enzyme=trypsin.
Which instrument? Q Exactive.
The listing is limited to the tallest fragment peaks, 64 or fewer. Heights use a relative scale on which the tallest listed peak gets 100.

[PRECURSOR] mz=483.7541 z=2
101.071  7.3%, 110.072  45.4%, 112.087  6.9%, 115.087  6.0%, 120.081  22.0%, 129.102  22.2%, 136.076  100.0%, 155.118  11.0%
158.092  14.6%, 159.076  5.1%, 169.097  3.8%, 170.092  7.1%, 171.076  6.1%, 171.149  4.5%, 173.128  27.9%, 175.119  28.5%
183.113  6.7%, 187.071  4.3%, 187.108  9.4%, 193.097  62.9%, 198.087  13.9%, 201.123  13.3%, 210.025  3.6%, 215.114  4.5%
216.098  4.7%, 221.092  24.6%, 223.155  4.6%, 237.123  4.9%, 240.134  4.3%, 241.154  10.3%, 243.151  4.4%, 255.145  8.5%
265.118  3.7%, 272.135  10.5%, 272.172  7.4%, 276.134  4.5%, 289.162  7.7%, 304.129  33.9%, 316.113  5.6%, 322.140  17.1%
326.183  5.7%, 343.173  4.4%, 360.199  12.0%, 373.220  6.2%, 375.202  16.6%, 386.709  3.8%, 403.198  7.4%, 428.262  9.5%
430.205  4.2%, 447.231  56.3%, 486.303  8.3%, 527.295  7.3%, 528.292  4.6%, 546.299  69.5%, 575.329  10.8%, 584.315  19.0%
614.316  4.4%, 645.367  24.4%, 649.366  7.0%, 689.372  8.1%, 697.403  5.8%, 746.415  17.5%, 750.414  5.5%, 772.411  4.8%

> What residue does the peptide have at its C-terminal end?
Arginine (R).

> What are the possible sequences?
- GYTVVSAGGR, confident

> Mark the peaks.
112.09 imm. R-NH3, 136.08 imm. Y, 158.09 y1-NH3, 159.08 internal SA, 169.10 internal VS-H2O, 173.13 internal TV-CO, 175.12 y1, 183.11 internal TV-H2O, 187.11 internal VS, 193.10 a2, 198.09 internal SAG-H2O, 201.12 internal TV, 215.11 y2-NH3, 216.10 internal SAG, 221.09 b2, 237.12 internal YT-CO, 265.12 internal YT, 272.14 y3-NH3, 289.16 y3, 304.13 b3-H2O, 322.14 b3, 343.17 y4-NH3, 360.20 y4, 403.20 b4-H2O, 430.21 y5-NH3, 447.23 y5, 528.29 y6-H2O, 546.30 y6, 645.37 y7, 746.42 y8

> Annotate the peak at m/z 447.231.
m/z 447.231 is labelled y5, which refers to the last 5 residues (SAGGR), charge 1+.

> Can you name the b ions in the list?
b2 and b3.

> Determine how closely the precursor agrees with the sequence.
Since the calculated m/z is 483.7538, the error works out to +0.6 ppm.

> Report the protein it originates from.
Nitrogen regulatory protein P-II (Synpcc7942_1476, Q31N63), residues 31 to 40.